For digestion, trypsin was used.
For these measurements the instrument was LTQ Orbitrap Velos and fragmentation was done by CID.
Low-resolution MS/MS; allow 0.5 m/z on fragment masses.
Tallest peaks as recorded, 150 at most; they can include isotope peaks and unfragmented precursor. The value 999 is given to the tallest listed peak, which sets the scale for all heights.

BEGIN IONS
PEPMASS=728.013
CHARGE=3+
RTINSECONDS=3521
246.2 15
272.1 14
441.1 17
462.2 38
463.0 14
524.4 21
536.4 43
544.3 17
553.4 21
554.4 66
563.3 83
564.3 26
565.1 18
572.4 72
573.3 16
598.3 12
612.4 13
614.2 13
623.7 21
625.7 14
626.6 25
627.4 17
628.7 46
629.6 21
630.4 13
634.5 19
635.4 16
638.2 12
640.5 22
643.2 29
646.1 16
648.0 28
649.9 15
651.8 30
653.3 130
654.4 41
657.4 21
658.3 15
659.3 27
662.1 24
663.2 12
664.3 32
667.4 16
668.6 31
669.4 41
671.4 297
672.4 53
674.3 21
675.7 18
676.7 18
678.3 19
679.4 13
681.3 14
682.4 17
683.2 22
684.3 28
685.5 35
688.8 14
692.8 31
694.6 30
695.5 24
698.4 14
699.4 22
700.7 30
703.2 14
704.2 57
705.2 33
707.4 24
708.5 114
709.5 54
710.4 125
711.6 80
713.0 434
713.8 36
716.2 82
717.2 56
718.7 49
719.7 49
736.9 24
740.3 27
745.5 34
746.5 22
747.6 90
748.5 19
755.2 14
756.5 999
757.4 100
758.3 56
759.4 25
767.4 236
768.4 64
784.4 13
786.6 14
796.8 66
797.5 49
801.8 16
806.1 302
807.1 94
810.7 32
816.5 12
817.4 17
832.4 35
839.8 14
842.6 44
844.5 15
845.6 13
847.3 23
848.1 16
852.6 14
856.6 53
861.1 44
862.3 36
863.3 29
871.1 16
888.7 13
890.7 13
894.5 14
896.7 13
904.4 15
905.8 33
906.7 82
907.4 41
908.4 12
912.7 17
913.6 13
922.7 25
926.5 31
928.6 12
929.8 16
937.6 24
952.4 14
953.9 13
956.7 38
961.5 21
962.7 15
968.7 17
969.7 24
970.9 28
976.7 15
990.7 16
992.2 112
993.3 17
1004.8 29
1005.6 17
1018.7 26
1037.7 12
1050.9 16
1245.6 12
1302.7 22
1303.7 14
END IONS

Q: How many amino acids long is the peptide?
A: Residue count: 21.

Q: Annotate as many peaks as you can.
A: y4 462.2 | y5 563.3 | y6 710.4 | y7 767.4 | y9 937.6 | y14++ 713.0 | y15++ 756.5 | y16++ 806.1 | b5 572.4 | b6 671.4 | b9 926.5 | b13 1302.7 | b14++ 708.5 | b15++ 736.9 | y15-H2O++ 747.6 | b5-H2O 554.4 | b6-H2O 653.3 | y4 iso1 463.0 | y5 iso1 564.3 | b5 iso1 573.3 | b6-H2O iso1 654.4 | b6 iso1 672.4 | y7 iso1 768.4 | b13 iso1 1303.7

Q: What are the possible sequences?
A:
1. ELESIVSPAGDM(ox)GLGFTSEAR	99%

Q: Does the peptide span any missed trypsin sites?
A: No.

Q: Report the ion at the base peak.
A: m/z 756.5, ion y15++, the last 15 residues (SPAGDMGLGFTSEAR), charge 2+.

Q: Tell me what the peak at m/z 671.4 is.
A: It is b6 at m/z 671.4: the first 6 residues (ELESIV), charge 1+.